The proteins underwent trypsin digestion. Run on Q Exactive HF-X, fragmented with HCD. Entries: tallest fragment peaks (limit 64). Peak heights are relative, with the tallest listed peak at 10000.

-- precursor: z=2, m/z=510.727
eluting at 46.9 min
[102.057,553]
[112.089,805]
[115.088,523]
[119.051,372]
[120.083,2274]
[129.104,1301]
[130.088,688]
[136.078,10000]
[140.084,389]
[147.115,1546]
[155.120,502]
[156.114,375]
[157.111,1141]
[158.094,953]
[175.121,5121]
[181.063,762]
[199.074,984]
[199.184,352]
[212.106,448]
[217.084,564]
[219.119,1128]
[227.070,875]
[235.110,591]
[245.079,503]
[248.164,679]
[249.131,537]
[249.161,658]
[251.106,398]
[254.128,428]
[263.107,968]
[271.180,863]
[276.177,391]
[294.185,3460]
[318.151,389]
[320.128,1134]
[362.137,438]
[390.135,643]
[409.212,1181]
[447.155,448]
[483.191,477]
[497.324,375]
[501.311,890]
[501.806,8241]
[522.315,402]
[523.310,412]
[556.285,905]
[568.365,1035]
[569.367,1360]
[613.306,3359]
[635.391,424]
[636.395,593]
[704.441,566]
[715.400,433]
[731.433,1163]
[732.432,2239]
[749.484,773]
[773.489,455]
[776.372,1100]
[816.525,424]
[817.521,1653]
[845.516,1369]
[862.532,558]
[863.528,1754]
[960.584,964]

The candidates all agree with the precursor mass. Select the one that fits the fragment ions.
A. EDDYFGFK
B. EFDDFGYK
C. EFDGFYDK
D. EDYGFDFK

EDYGFDFK, option D. Compare the matched b and y ions: 4 for A, 1 for B, 1 for C and 7 for D.

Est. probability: 0.99
Marked peaks: 147.115 is y1+; 294.185 is y2+; 409.212 is y3+; 556.285 is y4+; 613.306 is y5+; 776.372 is y6+; 245.079 is b2+; 129.104 is y1-H2O+; 130.088 is y1-NH3+; 276.177 is y2-H2O+; 227.070 is b2-H2O+; 390.135 is b3-H2O+; 447.155 is b4-H2O+; 102.057 is a1+; 217.084 is a2+; 320.128 is int GFD; 483.191 is int DYGF; 120.083 is imm. F; 136.078 is imm. Y
Apparently also in the isolation window: RNLLAYLR/2 at m/z 509.82, with 175.121 is y1+; 497.324 is b4+; 568.365 is b5+; 635.391 is y5+; 731.433 is b6+; 862.532 is y7+